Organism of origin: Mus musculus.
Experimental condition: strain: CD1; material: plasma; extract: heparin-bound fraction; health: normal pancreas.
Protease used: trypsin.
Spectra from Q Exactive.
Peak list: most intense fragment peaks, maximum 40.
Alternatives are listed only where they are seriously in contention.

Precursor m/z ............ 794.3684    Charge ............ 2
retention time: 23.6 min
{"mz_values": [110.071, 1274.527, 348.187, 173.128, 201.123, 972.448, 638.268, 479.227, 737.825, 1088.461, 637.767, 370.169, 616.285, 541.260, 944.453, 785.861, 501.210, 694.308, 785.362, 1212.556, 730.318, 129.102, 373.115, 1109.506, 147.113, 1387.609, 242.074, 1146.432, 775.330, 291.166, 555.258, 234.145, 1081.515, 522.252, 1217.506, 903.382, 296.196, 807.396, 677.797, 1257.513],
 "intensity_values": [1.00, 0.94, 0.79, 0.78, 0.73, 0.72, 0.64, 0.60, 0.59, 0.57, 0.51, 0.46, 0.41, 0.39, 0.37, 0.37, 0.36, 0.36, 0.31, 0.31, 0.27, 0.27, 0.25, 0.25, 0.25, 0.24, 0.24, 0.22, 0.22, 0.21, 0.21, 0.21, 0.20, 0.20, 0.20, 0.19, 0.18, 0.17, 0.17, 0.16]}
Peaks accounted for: no ion series assigned
Best hit: no peptide assigned